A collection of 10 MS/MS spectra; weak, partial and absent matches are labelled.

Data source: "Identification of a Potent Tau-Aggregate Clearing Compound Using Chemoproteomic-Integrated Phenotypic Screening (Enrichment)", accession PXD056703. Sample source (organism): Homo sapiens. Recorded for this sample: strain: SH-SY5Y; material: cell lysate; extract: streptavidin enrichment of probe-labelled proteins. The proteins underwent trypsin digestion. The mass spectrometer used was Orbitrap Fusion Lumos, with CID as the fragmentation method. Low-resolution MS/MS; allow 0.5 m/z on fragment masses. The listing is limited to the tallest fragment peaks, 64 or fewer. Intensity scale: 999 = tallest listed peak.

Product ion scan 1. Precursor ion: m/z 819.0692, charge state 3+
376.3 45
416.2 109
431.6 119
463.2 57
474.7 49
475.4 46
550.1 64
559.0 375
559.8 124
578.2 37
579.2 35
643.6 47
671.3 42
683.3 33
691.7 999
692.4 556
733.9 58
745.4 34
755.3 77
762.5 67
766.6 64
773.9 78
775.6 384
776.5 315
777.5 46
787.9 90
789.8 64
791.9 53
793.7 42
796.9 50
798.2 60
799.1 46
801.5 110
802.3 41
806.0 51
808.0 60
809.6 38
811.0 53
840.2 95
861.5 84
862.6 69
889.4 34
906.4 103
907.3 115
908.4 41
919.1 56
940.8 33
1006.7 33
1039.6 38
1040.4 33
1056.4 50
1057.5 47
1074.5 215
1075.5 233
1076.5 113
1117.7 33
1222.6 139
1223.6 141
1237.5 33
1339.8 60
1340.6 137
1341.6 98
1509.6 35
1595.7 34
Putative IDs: {"EAASSSSGTQPAPPAPASPWDSK(+229.16)": "90%"}
Peak assignments: y11²⁺ at 691.7, y13²⁺ at 775.6, y8²⁺ at 559.0, b12 at 1074.5, y5²⁺ at 431.6, b10 at 906.4, y5 at 861.5, b15 at 1339.8, y2 at 463.2, b12-H2O at 1056.4, y1 at 376.3, y3 at 578.2, b10-NH3 at 889.4, b17-H2O²⁺ at 745.4

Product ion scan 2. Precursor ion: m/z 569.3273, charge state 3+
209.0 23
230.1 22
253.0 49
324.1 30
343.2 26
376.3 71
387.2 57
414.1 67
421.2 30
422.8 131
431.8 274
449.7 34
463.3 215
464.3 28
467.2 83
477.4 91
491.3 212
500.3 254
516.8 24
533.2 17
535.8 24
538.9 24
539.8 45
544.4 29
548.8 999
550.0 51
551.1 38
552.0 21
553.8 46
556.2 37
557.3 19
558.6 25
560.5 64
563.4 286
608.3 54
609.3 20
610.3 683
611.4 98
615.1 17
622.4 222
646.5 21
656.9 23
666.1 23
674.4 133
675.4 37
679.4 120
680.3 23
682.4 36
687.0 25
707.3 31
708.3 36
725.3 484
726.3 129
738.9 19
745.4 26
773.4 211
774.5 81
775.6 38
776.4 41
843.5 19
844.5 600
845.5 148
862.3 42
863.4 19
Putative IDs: {"(+229.16)-IAPYVAHN(+0.98)FSK(+229.16)": "99%"}
Peak assignments: b8²⁺ at 548.8, y3 at 610.3, b6 at 844.5, y4 at 725.3, precursor-H2O³⁺ at 563.4, y5²⁺ or y9³⁺ at 431.8, b9²⁺ at 622.4, y2 at 463.3, b7²⁺ at 491.3, b5 at 773.4, b6 iso1 at 845.5, b4 at 674.4, b6²⁺ or y5-H2O²⁺ at 422.8, y4 iso1 at 726.3, y3 iso1 at 611.4, y6²⁺ at 467.2, b5 iso1 at 774.5, y1 at 376.3, b5²⁺ at 387.2, y5 at 862.3, b4 iso1 at 675.4, y4-NH3 at 708.3, y10²⁺ at 682.4, y4-H2O at 707.3, y2 iso1 at 464.3, b1 at 343.2, y7²⁺ at 516.8, y5 iso1 at 863.4

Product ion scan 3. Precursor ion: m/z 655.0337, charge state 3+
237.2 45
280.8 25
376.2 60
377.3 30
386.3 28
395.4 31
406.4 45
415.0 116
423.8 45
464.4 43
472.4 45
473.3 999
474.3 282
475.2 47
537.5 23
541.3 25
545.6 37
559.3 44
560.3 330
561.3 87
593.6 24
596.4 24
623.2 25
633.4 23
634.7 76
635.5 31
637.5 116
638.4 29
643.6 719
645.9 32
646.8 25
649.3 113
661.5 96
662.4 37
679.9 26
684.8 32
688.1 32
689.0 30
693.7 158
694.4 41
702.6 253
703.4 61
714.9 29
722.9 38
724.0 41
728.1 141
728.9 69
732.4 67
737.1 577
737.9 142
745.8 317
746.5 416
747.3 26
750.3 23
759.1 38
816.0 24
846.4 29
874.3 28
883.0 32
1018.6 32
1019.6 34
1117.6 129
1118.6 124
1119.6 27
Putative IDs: {"YGLIYHASLVGQTSPK(+229.16)": "99%"}
Peak assignments: y2 at 473.3, b14-H2O²⁺ at 737.1, y3 at 560.3, b14²⁺ at 745.8, y2 iso1 at 474.3, b13²⁺ at 702.6, b13-H2O²⁺ or b13-NH3²⁺ at 693.7, b10 at 1117.6, precursor-H2O³⁺ at 649.3, y4 at 661.5, y3 iso1 at 561.3, y1 at 376.2, y2²⁺ at 237.2, b10²⁺ at 559.3, y12²⁺ at 759.1, y4 iso1 at 662.4, b9 at 1018.6, y6 at 846.4

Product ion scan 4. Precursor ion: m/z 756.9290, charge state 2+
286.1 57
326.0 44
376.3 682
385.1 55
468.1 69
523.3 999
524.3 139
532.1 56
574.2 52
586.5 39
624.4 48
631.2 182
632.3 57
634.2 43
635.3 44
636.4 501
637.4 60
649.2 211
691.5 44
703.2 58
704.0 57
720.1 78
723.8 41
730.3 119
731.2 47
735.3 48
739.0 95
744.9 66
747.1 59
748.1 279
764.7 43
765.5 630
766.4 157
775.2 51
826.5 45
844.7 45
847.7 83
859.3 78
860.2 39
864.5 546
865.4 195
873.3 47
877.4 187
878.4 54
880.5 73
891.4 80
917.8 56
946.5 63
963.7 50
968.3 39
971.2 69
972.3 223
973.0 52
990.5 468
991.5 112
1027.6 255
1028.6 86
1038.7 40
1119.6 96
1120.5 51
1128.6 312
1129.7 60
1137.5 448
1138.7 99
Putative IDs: {"VGEVTYVELFK(+229.16)": "99%"}
Peak assignments: y2 at 523.3, y1 at 376.3, y4 at 765.5, y5 at 864.5, y3 at 636.4, b9 at 990.5, b10 at 1137.5, y7 at 1128.6, precursor-H2O²⁺ at 748.1, y6 at 1027.6, b6 at 649.2, y5 iso1 at 865.4, b8 at 877.4, b6-H2O at 631.2, y4 iso1 at 766.4, y2 iso1 at 524.3, b7-H2O at 730.3, b9 iso1 at 991.5, b10 iso1 at 1138.7, b10-H2O at 1119.6, y6 iso1 at 1028.6, b5-H2O at 468.1, y7 iso1 at 1129.7, y3 iso1 at 637.4, b6-H2O iso1 at 632.3, b3 at 286.1, b4 at 385.1, b8 iso1 at 878.4, b10-H2O iso1 at 1120.5, b7-H2O iso1 at 731.2

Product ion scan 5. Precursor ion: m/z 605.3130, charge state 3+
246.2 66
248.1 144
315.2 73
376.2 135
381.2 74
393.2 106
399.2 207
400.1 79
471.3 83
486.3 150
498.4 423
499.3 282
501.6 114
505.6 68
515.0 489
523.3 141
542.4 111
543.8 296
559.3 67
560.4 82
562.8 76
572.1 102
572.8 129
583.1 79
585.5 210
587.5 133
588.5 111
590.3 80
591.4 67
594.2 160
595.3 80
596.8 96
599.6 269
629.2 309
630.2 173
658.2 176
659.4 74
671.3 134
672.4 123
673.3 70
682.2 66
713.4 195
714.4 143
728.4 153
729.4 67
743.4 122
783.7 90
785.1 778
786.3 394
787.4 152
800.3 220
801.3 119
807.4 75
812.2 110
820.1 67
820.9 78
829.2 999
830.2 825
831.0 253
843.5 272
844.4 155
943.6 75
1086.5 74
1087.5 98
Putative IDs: {"(+229.16)-LAQEN(+0.98)GWGVMVSHR": "99%"}
Peak assignments: y9²⁺ at 515.0, y4 at 498.4, y5 at 629.2, b8²⁺ at 543.8, b6 at 843.5, precursor-H2O³⁺ at 599.6, y3 at 399.2, b6 iso1 at 844.4, y6 at 728.4, y8²⁺ at 486.3, b4 at 671.3, b3 at 542.4, y7²⁺ at 393.2, y10²⁺ at 572.1, y3 iso1 at 400.1, y3-H2O at 381.2, b8 at 1086.5, y6 iso1 at 729.4

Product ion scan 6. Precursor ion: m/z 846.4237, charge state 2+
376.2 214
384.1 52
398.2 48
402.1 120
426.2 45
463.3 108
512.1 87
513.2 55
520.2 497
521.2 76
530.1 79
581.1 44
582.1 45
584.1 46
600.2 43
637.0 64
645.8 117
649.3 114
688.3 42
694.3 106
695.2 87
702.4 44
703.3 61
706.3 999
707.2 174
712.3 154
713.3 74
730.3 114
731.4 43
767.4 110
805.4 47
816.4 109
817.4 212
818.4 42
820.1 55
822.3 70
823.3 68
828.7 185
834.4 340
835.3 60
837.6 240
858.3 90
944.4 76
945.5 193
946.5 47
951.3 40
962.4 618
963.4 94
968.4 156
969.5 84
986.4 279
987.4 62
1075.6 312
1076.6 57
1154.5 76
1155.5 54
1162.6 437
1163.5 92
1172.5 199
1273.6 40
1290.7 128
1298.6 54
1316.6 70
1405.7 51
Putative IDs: {"TGGADQSLQQGEGSK(+229.16)": "99%"}
Peak assignments: y5 at 706.3, y7 at 962.4, y3 at 520.2, y9 at 1162.6, y6 at 834.4, y8 at 1075.6, b10 at 986.4, precursor-H2O²⁺ at 837.6, y1 at 376.2, y6-NH3 at 817.4, b12 at 1172.5, y7-NH3 at 945.5, y5 iso1 at 707.2, b10-H2O at 968.4, b8-H2O at 712.3, y10 at 1290.7, b5 at 402.1, y10²⁺ at 645.8, b8 at 730.3, y4 at 649.3, y13²⁺ at 767.4, y6-H2O at 816.4, y2 at 463.3, y11-H2O²⁺ at 694.3, y7 iso1 at 963.4, y9 iso1 at 1163.5, b9 at 858.3, b6-H2O at 512.1, b10-H2O iso1 at 969.5, b6 at 530.1, y3 iso1 at 521.2, y7-H2O at 944.4, b12-H2O at 1154.5, b14 at 1316.6, b10 iso1 at 987.4, y11²⁺ at 703.3, y6 iso1 at 835.3, y8 iso1 at 1076.6, b14-H2O at 1298.6, b5-H2O at 384.1, y11 at 1405.7, y7-NH3 iso1 at 946.5, b7-NH3 at 600.2, b8 iso1 at 731.4, y6-NH3 iso1 at 818.4, y5-H2O at 688.3, y10-NH3 at 1273.6

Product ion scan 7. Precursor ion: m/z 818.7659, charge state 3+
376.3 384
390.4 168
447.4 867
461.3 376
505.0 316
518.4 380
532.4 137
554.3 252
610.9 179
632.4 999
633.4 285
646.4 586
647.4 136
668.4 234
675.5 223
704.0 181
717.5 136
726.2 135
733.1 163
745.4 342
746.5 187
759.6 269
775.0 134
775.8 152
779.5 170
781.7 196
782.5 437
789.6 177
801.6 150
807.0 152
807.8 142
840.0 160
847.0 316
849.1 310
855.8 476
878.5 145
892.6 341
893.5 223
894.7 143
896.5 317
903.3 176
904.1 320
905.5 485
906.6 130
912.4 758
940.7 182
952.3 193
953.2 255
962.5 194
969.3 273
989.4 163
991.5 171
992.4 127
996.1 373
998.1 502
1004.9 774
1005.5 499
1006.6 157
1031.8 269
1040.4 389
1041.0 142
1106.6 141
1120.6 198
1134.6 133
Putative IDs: {"LGEHNIEVLEGNEQFINAAK(+229.16)": "99%"}
Peak assignments: y4 at 632.4, y2 at 447.4, b18²⁺ at 1004.9, b16²⁺ at 912.4, b9 at 1005.5, b15²⁺ at 855.8, b19²⁺ at 1040.4, y1 at 376.3, y3 at 518.4, y5 at 745.4, y6 at 892.6, y4 iso1 at 633.4, b17²⁺ at 969.3, y6 iso1 at 893.5, y5 iso1 at 746.5, b9 iso1 at 1006.6, b10 at 1134.6

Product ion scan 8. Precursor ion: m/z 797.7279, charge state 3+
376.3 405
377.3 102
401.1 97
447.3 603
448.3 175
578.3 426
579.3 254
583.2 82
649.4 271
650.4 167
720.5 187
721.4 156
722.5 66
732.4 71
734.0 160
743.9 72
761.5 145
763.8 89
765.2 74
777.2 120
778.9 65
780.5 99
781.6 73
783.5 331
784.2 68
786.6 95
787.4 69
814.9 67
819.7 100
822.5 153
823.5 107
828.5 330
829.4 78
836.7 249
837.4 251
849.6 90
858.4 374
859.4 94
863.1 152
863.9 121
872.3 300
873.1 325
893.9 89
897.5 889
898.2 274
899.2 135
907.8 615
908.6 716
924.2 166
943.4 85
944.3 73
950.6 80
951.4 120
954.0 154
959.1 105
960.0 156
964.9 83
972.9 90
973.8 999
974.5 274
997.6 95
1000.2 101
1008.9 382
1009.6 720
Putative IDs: {"VTGEADVEFATHEDAVAAMAK(+229.16)": "80%"}
Peak assignments: b18²⁺ at 907.8, y2 at 447.3, y3 at 578.3, y1 at 376.3, b20²⁺ at 1008.9, b17²⁺ at 872.3, y4 at 649.4, b16²⁺ at 836.7, y5 at 720.5, y2 iso1 at 448.3, b17-H2O²⁺ at 863.1, y1 iso1 at 377.3, b19²⁺ at 972.9

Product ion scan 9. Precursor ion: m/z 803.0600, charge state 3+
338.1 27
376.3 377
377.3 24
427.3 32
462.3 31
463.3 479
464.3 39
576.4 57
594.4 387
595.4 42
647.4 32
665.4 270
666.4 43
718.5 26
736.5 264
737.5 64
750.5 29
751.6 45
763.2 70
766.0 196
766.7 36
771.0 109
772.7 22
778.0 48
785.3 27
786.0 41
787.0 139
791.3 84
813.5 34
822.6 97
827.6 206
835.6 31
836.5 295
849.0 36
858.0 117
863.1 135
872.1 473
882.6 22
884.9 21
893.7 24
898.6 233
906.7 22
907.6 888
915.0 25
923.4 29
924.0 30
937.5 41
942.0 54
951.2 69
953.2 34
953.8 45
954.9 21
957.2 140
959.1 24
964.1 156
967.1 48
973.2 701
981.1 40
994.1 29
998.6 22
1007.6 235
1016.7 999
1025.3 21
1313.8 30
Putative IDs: {"ATGEADVEFVTHEDAVAAMSK(+229.16)": "90%"}
Peak assignments: b20²⁺ at 1016.7, b18²⁺ at 907.6, b19²⁺ at 973.2, y2 at 463.3, b17²⁺ at 872.1, y3 at 594.4, y1 at 376.3, b16²⁺ at 836.5, y4 at 665.4, y5 at 736.5, b20-H2O²⁺ at 1007.6, b18-H2O²⁺ at 898.6, b16-H2O²⁺ at 827.6, b19-H2O²⁺ at 964.1, b15²⁺ at 787.0, b17-H2O²⁺ at 863.1, y5 iso1 at 737.5, b14²⁺ at 751.6, y4 iso1 at 666.4, y3 iso1 at 595.4, y2 iso1 at 464.3, y4-H2O at 647.4, y6 at 835.6, y5-H2O at 718.5, y1 iso1 at 377.3, y7 at 906.7, y14²⁺ at 882.6

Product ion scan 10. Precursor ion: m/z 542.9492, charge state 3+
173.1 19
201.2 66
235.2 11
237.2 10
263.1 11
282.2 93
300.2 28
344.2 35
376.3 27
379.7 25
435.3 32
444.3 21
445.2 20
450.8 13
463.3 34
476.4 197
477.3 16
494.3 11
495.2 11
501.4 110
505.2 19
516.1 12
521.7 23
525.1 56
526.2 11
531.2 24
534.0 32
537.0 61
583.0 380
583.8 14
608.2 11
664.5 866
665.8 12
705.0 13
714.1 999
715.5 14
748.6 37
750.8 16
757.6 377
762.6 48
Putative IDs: {"ISVYYNEASSHK(+229.16)": "99%"}
Peak assignments: y10²⁺ at 714.1, y9²⁺ at 664.5, y8²⁺ at 583.0, y11²⁺ at 757.6, y10³⁺ at 476.4, y7²⁺ at 501.4, b3-H2O at 282.2, b2 at 201.2, precursor-H2O³⁺ at 537.0, y11-H2O²⁺ at 748.6, y4²⁺ at 344.2, b4 at 463.3, b3 at 300.2, y1 at 376.3, y5²⁺ at 379.7, y6²⁺ at 444.3